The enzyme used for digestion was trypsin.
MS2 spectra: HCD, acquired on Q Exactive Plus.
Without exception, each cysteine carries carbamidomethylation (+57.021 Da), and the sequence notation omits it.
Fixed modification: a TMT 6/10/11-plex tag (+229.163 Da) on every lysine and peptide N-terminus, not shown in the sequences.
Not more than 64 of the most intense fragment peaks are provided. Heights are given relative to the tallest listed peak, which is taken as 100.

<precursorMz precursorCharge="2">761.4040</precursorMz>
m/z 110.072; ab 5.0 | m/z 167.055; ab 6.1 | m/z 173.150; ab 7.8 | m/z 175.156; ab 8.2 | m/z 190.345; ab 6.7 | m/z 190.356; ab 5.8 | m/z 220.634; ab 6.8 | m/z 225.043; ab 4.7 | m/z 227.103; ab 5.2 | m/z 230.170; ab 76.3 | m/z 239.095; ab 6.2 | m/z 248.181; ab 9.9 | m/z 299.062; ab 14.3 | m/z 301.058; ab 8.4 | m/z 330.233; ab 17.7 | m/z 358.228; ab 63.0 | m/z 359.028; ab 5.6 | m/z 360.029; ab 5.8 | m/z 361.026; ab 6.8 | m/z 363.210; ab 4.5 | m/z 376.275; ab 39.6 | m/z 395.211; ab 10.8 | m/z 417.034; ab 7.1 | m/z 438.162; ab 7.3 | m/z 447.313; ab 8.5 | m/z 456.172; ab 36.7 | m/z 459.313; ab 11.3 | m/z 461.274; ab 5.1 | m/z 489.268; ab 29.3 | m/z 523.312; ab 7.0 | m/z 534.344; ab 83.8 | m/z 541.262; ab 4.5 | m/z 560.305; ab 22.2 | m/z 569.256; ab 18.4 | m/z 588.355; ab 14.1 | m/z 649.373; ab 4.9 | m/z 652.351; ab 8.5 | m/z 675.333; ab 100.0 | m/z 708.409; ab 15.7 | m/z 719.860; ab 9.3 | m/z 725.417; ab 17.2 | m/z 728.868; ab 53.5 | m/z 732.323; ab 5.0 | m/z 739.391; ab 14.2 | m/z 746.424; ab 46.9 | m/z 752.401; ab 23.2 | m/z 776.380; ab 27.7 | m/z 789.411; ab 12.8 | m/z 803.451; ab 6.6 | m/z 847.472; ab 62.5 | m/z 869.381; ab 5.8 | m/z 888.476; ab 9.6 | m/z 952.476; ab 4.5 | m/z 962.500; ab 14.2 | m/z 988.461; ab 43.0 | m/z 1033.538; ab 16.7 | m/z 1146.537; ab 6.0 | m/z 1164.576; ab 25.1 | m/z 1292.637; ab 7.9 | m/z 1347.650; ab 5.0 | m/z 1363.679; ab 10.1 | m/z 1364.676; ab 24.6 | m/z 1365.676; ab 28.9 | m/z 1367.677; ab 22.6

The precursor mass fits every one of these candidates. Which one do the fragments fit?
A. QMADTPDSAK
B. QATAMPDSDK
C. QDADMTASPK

QMADTPDSAK, listed as A. The number of matched b and y ions is 16 for A, 4 for B and 4 for C.

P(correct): 0.99
Peak assignments:
230.170,intact tag
330.233,a_1
358.228,b_1
376.275,y_1
447.313,y_2
461.274,a_2
489.268,b_2
534.344,y_3
560.305,b_3
649.373,y_4
675.333,b_4
746.424,y_5
752.401,prec-H2O++
776.380,b_5
847.472,y_6
962.500,y_7
988.461,b_7
1033.538,y_8
1146.537,b_9
1164.576,y_9